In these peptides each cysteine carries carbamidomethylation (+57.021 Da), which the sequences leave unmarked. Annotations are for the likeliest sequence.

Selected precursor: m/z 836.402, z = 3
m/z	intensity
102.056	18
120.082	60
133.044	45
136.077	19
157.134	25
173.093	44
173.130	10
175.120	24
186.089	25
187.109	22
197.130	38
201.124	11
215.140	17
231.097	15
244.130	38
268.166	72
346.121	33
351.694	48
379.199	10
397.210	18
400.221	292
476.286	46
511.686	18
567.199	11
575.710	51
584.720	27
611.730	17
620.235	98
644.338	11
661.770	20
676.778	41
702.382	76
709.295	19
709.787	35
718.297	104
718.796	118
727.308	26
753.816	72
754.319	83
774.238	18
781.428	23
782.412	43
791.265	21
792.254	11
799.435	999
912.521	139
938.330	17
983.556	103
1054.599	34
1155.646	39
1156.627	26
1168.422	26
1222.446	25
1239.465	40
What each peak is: y1 175.12; y4 476.29; y6 702.38; y6²⁺ 351.69; y7 799.44; y7²⁺ 400.22; y8 912.52; y9 983.56; y10 1054.60; y11 1155.65; b2 186.09; b3 346.12; b7 791.27; b8 938.33; b10 1168.42; b11 1239.47; y7-H2O 781.43; y7-NH3 782.41; b7-NH3 774.24; b11-NH3 1222.45; int(TA) 173.09; int(SL-CO) 173.13; int(LT-H2O) 197.13; int(SL) 201.12; int(LT) 215.14; int(TQ(+0.98)) 231.10; int(TAA) 244.13; imm. E 102.06; imm. F 120.08; imm. C(cam) 133.04
Candidate sequences: {"ANCSDNEFTQ(+0.98)ALTAAIPPESLTR": "75%", "ANCSDN(+0.98)EFTQALTAAIPPESLTR": "20%"}
The site of the modification is ambiguous.
Organism: Homo sapiens

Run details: The sample was obtained from Homo sapiens. Conditions of this sample: method: Q Exactive, LC-MS/MS. Proteins were proteolysed with trypsin. MS/MS fragmentation: HCD.